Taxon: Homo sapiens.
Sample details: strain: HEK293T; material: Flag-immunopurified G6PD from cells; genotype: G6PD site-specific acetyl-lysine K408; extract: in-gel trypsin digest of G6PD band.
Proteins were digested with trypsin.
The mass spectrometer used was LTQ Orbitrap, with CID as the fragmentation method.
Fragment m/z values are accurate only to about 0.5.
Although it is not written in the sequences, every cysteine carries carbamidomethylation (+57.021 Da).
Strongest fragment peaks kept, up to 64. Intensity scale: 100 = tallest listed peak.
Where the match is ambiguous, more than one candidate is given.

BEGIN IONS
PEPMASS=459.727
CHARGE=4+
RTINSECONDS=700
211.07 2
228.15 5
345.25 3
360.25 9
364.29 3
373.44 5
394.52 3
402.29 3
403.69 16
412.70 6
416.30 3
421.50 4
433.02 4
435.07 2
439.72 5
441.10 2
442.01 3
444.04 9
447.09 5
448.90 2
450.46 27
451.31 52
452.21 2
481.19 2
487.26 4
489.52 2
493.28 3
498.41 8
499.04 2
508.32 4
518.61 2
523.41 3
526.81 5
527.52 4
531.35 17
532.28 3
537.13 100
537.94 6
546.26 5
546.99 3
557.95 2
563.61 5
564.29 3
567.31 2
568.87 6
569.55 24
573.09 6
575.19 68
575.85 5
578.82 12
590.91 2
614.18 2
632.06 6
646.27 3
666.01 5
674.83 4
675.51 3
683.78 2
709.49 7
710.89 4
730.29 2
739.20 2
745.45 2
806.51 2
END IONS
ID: no reliable match
Precursor neutral mass: 1834.879 Da